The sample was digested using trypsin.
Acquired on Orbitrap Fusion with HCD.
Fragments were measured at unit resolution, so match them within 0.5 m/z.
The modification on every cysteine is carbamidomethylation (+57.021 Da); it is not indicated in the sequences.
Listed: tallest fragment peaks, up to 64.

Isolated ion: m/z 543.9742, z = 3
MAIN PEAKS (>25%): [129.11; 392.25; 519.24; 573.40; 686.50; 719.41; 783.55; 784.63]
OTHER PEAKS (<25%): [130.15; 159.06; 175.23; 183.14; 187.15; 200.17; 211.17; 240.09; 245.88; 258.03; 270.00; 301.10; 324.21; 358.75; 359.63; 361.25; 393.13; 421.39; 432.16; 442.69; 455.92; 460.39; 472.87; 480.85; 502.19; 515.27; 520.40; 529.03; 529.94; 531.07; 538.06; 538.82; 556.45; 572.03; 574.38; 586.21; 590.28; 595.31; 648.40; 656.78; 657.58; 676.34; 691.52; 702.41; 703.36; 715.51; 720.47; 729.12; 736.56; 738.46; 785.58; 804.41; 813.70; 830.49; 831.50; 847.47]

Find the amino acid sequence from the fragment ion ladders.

Precursor: m/z 543.9742; charge: 3+; neutral mass: 1628.901 Da.

y ladder, read from the C-terminal end, beginning with water plus a proton (19.018):
y1 175.23: +156.21 = R
y? 361.25: +186.02 = maybe W, or A + D, or E + G, or S + V; order not shown
y? 460.39: +99.14 = V
y? 573.40: +113.01 = L/I
y? 686.50: +113.10 = L/I
y? 783.55: +97.05 = P
What remains between the final y ion and the whole peptide (MH+)? 846.36 = a gap that this step does not resolve

b-ion series, N-terminus onward, starting at 1.007 (a proton):
b? 200.17: +199.16 = maybe A + K/Q; order not shown
b? 519.24: +319.07 = maybe R + Y; order not shown
b? 590.28: +71.04 = A
b? 719.41: +129.13 = E
b? 847.47: +128.06 = K/Q

Putting the steps together: [199.16][319.07]AE(K/Q)PLLV[186.02]R. This is not a full sequence. Any L could be I.

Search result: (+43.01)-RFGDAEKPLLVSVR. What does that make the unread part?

(+43.01)-R weighs 199.107, for the gap of 199.16.
FGD weighs 319.117, for the gap of 319.07.
SV weighs 186.100, for the gap of 186.02.
Calculated mass 1628.900 Da; observed 1628.901 Da.

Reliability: 0.85
Interpreted peaks: 783.55 is y7+ | 573.40 is y5+ | 392.25 is y7++ | 719.41 is b6+ | 686.50 is y6+ | 784.63 is y7+ 13C | 519.24 is b4+ | 847.47 is b7+ | 460.39 is y4+ | 702.41 is b6-NH3+ | 538.06 is prec-H2O+++ | 590.28 is b5+ | 720.47 is b6+ 13C | 574.38 is y5+ 13C | 200.17 is b1+ | 361.25 is y3+ | 175.23 is y1+ | 472.87 is b8++ | 703.36 is b6-NH3+ 13C | 520.40 is b4+ 13C